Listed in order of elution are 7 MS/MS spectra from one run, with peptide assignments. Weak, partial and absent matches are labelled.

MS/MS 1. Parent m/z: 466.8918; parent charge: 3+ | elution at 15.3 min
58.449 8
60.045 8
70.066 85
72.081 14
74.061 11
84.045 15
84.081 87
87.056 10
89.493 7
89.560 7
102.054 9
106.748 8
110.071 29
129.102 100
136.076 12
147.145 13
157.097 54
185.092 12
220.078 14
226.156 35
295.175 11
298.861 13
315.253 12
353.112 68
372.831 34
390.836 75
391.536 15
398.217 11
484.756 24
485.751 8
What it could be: unidentified

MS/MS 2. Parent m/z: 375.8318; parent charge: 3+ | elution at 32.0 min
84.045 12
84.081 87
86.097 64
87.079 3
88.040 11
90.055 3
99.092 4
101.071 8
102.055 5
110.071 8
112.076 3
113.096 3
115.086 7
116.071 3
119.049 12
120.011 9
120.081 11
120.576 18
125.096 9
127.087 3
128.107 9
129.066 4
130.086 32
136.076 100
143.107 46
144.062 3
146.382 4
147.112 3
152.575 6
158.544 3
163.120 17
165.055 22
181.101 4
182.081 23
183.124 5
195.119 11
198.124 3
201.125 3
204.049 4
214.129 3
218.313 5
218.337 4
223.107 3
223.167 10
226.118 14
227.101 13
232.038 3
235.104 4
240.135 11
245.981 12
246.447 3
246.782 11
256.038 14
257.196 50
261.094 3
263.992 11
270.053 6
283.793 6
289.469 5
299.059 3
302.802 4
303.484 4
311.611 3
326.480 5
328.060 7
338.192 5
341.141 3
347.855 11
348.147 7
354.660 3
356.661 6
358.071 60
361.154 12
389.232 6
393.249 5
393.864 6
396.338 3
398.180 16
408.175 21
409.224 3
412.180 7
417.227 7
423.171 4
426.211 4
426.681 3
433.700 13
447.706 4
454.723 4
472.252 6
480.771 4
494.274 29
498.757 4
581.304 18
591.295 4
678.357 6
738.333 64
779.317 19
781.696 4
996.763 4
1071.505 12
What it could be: unassigned

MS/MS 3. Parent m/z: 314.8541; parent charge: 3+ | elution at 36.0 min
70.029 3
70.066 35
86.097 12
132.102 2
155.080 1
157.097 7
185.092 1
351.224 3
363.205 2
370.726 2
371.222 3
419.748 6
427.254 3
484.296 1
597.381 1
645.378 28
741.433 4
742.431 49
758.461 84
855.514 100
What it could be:
#1 SPGSLRRGL | 0.95
Fragment ions: 70.07 [imm P] | 86.10 [imm L/I] | 132.10 [y(1)] | 155.08 [internal PG] | 157.10 [a(2)] | 185.09 [b(2)] | 351.22 [y(6)^2] | 370.73 [y(7)-H2O^2] | 371.22 [y(7)-NH3^2] | 419.75 [y(8)-NH3^2] | 484.30 [y(4)-NH3] | 597.38 [y(5)-NH3] | 741.43 [y(7)-NH3] | 758.46 [y(7)] | 855.51 [y(8)]

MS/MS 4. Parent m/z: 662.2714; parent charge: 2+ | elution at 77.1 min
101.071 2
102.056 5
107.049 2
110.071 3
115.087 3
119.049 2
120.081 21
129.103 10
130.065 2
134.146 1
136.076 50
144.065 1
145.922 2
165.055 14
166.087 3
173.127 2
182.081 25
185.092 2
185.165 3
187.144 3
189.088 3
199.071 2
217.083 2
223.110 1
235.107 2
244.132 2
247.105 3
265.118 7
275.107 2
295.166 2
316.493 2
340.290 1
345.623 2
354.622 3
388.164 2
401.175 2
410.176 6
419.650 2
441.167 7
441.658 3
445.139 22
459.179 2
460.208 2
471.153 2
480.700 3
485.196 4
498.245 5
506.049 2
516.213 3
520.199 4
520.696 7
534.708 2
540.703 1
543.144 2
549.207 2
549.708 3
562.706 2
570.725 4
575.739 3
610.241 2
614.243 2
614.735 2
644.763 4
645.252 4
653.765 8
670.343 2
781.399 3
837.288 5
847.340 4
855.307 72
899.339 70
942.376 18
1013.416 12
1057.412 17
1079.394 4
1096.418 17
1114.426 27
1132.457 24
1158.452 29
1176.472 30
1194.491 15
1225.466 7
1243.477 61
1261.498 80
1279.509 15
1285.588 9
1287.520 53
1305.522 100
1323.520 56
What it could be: no confident match

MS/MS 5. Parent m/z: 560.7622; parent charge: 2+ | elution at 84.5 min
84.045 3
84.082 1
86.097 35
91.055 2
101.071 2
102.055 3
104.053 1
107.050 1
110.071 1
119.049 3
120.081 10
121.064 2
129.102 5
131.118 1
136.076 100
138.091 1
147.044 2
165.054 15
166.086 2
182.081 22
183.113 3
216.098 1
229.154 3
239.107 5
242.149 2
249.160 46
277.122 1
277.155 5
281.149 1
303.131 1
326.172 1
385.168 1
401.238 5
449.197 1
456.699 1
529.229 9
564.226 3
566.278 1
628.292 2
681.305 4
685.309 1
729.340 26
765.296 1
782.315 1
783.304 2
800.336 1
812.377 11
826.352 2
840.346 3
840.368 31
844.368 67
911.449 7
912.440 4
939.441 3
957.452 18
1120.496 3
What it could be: none found

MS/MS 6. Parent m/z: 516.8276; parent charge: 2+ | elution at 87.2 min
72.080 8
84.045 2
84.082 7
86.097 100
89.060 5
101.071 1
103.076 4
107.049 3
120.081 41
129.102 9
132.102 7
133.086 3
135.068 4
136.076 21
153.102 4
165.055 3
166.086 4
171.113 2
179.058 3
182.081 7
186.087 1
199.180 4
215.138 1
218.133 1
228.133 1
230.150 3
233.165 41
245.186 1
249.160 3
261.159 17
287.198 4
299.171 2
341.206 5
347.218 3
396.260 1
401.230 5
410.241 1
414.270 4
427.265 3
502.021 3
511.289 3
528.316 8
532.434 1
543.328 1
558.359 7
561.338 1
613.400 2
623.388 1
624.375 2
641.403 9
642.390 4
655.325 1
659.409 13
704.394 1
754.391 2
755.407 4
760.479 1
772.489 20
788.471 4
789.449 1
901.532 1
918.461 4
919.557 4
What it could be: unidentified

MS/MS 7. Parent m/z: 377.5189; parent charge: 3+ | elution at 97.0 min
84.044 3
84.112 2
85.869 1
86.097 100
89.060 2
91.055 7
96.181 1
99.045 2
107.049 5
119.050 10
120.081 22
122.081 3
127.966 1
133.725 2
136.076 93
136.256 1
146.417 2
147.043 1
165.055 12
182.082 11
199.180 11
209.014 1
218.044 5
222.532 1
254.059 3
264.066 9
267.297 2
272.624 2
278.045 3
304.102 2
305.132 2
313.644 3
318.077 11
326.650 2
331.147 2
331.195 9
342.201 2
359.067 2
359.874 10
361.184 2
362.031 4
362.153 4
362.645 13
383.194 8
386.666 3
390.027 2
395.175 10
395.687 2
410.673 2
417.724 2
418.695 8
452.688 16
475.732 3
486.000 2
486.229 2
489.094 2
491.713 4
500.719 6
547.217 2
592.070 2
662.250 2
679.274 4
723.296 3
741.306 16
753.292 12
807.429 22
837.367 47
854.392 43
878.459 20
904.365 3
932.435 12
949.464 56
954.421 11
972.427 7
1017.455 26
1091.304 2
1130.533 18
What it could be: no confident match

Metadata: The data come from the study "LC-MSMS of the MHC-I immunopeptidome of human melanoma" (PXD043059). The sample was prepared from Homo sapiens. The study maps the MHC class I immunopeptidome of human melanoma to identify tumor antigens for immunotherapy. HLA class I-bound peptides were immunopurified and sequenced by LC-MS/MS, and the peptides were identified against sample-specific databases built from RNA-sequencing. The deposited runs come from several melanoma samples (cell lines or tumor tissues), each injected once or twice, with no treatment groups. Proteolytic digestion was not part of the sample preparation. The measurements were made on orbitrap.